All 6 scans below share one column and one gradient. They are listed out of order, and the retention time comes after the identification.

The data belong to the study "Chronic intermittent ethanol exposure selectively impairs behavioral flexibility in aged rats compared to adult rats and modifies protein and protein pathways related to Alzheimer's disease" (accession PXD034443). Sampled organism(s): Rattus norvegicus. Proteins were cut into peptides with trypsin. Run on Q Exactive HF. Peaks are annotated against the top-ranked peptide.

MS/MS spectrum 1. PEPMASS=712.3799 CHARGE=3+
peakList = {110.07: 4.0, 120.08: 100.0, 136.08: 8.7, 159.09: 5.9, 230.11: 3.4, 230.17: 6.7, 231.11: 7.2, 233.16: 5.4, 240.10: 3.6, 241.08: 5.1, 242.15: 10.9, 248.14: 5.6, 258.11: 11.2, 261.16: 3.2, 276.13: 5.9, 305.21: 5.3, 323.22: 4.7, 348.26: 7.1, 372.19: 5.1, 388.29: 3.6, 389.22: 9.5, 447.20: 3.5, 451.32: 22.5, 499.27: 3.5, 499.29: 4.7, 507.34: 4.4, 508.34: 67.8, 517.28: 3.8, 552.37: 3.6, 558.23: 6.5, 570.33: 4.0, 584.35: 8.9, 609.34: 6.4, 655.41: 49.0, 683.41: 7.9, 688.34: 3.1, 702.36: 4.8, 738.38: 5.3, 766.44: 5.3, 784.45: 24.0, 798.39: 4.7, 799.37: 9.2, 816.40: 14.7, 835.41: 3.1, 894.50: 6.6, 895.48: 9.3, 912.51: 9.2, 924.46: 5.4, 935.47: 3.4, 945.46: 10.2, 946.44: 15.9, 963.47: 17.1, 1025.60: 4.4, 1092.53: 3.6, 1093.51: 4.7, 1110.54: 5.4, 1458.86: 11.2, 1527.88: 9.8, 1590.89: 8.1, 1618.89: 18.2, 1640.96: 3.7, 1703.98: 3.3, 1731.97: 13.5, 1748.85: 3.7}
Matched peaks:
m/z 451.32: y1 +K(tmtpro)
m/z 508.34: y2 +G
m/z 655.41: y3 +F
m/z 784.45: y4 +E
m/z 912.51: y5 +Q
m/z 1025.60: y6 +L
m/z 276.13: b2 +QF
m/z 389.22: b3 +L
m/z 517.28: b4 +Q
m/z 702.36: b6 +GQ
m/z 816.40: b7 +N
m/z 963.47: b8 +F
m/z 1110.54: b9 +F
m/z 766.44: y4-H2O
m/z 894.50: y5-H2O
m/z 895.48: y5-NH3
m/z 372.19: b3-NH3
m/z 499.27: b4-H2O
m/z 798.39: b7-H2O
m/z 799.37: b7-NH3
m/z 945.46: b8-H2O
m/z 946.44: b8-NH3
m/z 1092.53: b9-H2O
m/z 1093.51: b9-NH3
m/z 248.14: a2
m/z 935.47: a8
m/z 230.11: QE-CO internal
m/z 233.16: FL-CO internal
m/z 240.10: QE-H2O internal
m/z 242.15: LQ internal
m/z 258.11: QE internal
m/z 261.16: FL internal
m/z 447.20: GQNF internal
m/z 120.08: imm F
m/z 305.21: intact tag
Candidate peptides:
1. QFLQGQNFFLQEFGK(tmtpro), probability 0.99
Eluted at 100.9 min

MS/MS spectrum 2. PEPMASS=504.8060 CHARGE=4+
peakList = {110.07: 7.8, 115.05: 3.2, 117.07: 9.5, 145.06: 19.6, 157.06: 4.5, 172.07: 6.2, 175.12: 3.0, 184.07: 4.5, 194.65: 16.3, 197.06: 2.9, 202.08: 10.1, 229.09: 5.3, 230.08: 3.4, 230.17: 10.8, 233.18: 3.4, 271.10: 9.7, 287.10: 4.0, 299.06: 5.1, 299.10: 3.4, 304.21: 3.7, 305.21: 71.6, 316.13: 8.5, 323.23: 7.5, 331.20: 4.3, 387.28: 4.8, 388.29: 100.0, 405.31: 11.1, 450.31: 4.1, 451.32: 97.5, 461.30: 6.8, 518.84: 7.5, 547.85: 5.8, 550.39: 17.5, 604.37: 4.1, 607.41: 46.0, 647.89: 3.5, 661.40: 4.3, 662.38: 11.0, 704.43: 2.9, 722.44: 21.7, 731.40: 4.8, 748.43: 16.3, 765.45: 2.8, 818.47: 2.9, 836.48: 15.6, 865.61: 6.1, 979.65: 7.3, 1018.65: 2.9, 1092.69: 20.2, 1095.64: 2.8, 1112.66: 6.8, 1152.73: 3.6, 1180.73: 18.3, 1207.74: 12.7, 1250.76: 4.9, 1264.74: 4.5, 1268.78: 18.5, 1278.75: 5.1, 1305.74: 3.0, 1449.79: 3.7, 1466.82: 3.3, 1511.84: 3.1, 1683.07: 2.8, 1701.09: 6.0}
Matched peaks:
m/z 451.32: y1 +K(tmtpro)
m/z 550.39: y2 +V
m/z 607.41: y3 +G
m/z 304.21: y3++
m/z 722.44: y4 +D
m/z 836.48: y5 +N
m/z 1268.78: y6 +K(tmtpro)
m/z 1701.09: y7 +K(tmtpro)
m/z 145.06: b2 +SG
m/z 202.08: b3 +G
m/z 316.13: b4 +N
m/z 748.43: b5 +K(tmtpro)
m/z 1180.73: b6 +K(tmtpro)
m/z 647.89: b7++ +N
m/z 1466.82: b9 +DG
m/z 704.43: y4-H2O
m/z 818.47: y5-H2O
m/z 1250.76: y6-H2O
m/z 1683.07: y7-H2O
m/z 184.07: b3-H2O
m/z 299.10: b4-NH3
m/z 731.40: b5-NH3
m/z 1449.79: b9-NH3
m/z 117.07: a2
m/z 1152.73: a6
m/z 115.05: GG internal
m/z 172.07: GN internal
m/z 229.09: GGN internal
m/z 230.08: ND internal
m/z 287.10: NDG internal
m/z 604.37: GNK(tmtpro) internal
m/z 661.40: GGNK(tmtpro) internal
m/z 662.38: K(tmtpro)ND internal
m/z 865.61: K(tmtpro)K(tmtpro) internal
m/z 979.65: NK(tmtpro)K(tmtpro) internal
m/z 305.21: intact tag
Candidate peptides:
1. SGGNK(tmtpro)K(tmtpro)NDGVK(tmtpro), probability 0.99
Eluted at 28.1 min

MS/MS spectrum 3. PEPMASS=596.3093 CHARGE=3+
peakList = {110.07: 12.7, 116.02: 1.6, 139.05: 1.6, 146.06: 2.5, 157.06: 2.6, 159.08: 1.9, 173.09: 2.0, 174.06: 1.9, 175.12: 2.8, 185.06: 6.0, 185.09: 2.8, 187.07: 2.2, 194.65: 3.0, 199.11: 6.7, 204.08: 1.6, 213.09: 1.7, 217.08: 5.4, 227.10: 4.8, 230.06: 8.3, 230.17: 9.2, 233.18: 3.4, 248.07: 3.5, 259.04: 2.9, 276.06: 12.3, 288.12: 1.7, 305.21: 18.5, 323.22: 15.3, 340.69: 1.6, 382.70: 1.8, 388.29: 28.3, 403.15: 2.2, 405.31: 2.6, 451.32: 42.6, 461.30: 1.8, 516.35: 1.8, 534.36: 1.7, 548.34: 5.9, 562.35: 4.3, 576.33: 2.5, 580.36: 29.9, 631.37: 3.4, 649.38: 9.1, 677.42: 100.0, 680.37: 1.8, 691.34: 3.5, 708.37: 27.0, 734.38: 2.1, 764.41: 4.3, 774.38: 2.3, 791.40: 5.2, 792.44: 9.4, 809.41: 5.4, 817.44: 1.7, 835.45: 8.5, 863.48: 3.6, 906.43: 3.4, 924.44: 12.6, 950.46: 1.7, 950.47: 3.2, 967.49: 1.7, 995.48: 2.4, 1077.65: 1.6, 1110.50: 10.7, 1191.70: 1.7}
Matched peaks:
m/z 451.32: y1 +K(tmtpro)
m/z 580.36: y2 +E
m/z 677.42: y3 +P
m/z 792.44: y4 +D
m/z 863.48: y5 +A
m/z 276.06: b2 +C(cam)D
m/z 708.37: b3 +K(tmtpro)
m/z 809.41: b4 +T
m/z 924.44: b5 +D
m/z 995.48: b6 +A
m/z 1110.50: b7 +D
m/z 562.35: y2-H2O
m/z 691.34: b3-NH3
m/z 791.40: b4-H2O
m/z 906.43: b5-H2O
m/z 248.07: a2
m/z 680.37: a3
m/z 967.49: a6
m/z 159.08: DA-CO internal
m/z 185.09: DP-CO internal
m/z 187.07: DA internal
m/z 199.11: PE-CO internal
m/z 213.09: DP internal
m/z 217.08: TD internal
m/z 227.10: PE internal
m/z 288.12: TDA internal
m/z 403.15: TDAD internal
m/z 516.35: K(tmtpro)T-H2O internal
m/z 534.36: K(tmtpro)T internal
m/z 548.34: DK(tmtpro) internal
m/z 631.37: DK(tmtpro)T-H2O internal
m/z 649.38: DK(tmtpro)T internal
m/z 764.41: DK(tmtpro)TD internal
m/z 305.21: intact tag
Candidate peptides:
1. C(cam)DK(tmtpro)TDADPEK(tmtpro), probability 0.99
Eluted at 31.7 min

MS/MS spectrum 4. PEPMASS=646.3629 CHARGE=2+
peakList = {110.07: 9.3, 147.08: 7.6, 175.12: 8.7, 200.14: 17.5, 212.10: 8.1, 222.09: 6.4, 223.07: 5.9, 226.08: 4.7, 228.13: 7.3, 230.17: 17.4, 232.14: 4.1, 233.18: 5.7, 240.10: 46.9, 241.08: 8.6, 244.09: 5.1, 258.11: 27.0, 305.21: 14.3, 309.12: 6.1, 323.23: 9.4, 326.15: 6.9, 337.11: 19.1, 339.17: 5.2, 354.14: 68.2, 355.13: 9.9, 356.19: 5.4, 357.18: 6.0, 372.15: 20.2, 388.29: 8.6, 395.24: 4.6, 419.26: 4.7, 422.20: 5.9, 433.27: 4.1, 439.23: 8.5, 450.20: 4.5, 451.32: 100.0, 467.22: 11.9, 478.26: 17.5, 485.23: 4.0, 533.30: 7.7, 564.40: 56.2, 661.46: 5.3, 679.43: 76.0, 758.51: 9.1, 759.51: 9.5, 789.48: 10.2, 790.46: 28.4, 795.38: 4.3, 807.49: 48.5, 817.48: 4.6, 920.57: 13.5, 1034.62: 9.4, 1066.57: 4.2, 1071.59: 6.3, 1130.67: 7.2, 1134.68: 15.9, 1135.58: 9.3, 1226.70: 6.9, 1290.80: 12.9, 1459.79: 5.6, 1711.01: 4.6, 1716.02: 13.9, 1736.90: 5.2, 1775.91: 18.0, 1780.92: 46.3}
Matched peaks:
m/z 451.32: y1 +K(tmtpro)
m/z 564.40: y2 +I
m/z 679.43: y3 +D
m/z 807.49: y4 +Q
m/z 920.57: y5 +L
m/z 1034.62: y6 +N
m/z 258.11: b2 +EQ
m/z 372.15: b3 +N
m/z 485.23: b4 +L
m/z 789.48: y4-H2O
m/z 790.46: y4-NH3
m/z 395.24: y4-H2O++
m/z 240.10: b2-H2O
m/z 241.08: b2-NH3
m/z 354.14: b3-H2O
m/z 355.13: b3-NH3
m/z 467.22: b4-H2O
m/z 200.14: NL-CO internal
m/z 228.13: NL internal
m/z 244.09: QD internal
m/z 356.19: QNL internal
m/z 357.18: LQD internal
m/z 305.21: intact tag
Candidate peptides:
1. EQNLQDIK(tmtpro), probability 0.99
Eluted at 45.9 min

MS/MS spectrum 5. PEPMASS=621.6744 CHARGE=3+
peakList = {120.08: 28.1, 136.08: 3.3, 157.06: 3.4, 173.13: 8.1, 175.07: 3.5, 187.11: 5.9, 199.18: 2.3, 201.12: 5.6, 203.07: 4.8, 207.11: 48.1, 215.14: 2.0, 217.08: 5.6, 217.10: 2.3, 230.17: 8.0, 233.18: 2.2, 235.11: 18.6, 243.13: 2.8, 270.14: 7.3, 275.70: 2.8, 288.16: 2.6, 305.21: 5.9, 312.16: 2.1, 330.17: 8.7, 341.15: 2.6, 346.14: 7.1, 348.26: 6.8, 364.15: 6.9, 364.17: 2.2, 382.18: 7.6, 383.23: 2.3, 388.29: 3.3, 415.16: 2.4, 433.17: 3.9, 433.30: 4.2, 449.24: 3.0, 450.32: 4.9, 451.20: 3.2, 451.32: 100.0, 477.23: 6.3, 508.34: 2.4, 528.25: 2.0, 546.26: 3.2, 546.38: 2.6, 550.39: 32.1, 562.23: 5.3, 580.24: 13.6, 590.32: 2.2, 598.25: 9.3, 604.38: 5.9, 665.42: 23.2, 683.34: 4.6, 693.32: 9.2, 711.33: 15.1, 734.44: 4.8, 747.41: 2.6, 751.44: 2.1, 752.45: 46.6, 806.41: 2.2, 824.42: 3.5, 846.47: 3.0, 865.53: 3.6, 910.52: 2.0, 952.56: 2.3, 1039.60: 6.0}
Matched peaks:
m/z 451.32: y1 +K(tmtpro)
m/z 550.39: y2 +V
m/z 275.70: y2++
m/z 665.42: y3 +D
m/z 752.45: y4 +S
m/z 865.53: y5 +I
m/z 952.56: y6 +S
m/z 1039.60: y7 +S
m/z 235.11: b2 +SF
m/z 382.18: b3 +F
m/z 598.25: b5 +SE
m/z 711.33: b6 +I
m/z 824.42: b7 +I
m/z 734.44: y4-H2O
m/z 217.10: b2-H2O
m/z 364.17: b3-H2O
m/z 451.20: b4-H2O
m/z 580.24: b5-H2O
m/z 693.32: b6-H2O
m/z 806.41: b7-H2O
m/z 207.11: a2
m/z 683.34: a6
m/z 157.06: SS-H2O internal
m/z 173.13: IS-CO internal
m/z 175.07: SS internal
m/z 201.12: IS internal
m/z 203.07: SD internal
m/z 215.14: EI-CO internal
m/z 217.08: SE internal
m/z 243.13: EI internal
m/z 270.14: ISS-H2O internal
m/z 288.16: ISS internal
m/z 312.16: SEI-H2O internal
m/z 330.17: SEI internal
m/z 346.14: FSE-H2O internal
m/z 364.15: FSE internal
m/z 477.23: FSEI internal
m/z 120.08: imm F
m/z 305.21: intact tag
Candidate peptides:
1. SFFSEIISSISDVK(tmtpro), probability 0.99
Eluted at 106.9 min

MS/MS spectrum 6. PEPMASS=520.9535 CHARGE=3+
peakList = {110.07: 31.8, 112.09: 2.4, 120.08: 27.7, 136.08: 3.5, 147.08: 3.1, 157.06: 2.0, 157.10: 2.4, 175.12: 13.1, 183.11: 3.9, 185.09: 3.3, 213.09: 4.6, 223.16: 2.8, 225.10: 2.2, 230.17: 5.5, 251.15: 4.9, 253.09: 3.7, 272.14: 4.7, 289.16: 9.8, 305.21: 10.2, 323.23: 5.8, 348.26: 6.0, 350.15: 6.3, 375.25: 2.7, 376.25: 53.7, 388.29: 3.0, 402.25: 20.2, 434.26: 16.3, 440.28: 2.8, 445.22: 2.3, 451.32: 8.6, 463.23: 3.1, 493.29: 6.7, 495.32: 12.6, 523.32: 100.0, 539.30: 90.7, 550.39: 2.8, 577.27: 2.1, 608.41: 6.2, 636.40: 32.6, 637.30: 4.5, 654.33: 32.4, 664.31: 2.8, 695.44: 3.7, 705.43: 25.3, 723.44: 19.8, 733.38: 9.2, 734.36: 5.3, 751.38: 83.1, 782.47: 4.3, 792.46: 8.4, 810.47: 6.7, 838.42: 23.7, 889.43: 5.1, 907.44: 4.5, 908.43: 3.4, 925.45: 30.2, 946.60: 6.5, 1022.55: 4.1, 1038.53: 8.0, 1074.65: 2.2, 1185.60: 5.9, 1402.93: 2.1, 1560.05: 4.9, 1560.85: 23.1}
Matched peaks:
m/z 175.12: y1 +R
m/z 289.16: y2 +N
m/z 402.25: y3 +L
m/z 539.30: y4 +H
m/z 654.33: y5 +D
m/z 751.38: y6 +P
m/z 838.42: y7 +S
m/z 925.45: y8 +S
m/z 463.23: y8++
m/z 1038.53: y9 +L
m/z 1185.60: y10 +F
m/z 376.25: b1 +(tmtpro)-A
m/z 523.32: b2 +F
m/z 636.40: b3 +L
m/z 723.44: b4 +S
m/z 810.47: b5 +S
m/z 1022.55: b7 +PD
m/z 272.14: y2-NH3
m/z 637.30: y5-NH3
m/z 733.38: y6-H2O
m/z 734.36: y6-NH3
m/z 907.44: y8-H2O
m/z 908.43: y8-NH3
m/z 705.43: b4-H2O
m/z 792.46: b5-H2O
m/z 348.26: a1
m/z 495.32: a2
m/z 608.41: a3
m/z 695.44: a4
m/z 782.47: a5
m/z 1560.85: precursor
m/z 157.10: SP-CO internal
m/z 185.09: SP internal
m/z 213.09: PD internal
m/z 223.16: HL-CO internal
m/z 225.10: DH-CO internal
m/z 251.15: HL internal
m/z 253.09: DH internal
m/z 350.15: PDH internal
m/z 577.27: PDHLN internal
m/z 110.07: imm H
m/z 112.09: imm R-NH3
m/z 120.08: imm F
m/z 305.21: intact tag
Candidate peptides:
1. (tmtpro)-AFLSSPDHLNR, probability 0.99
Eluted at 54.2 min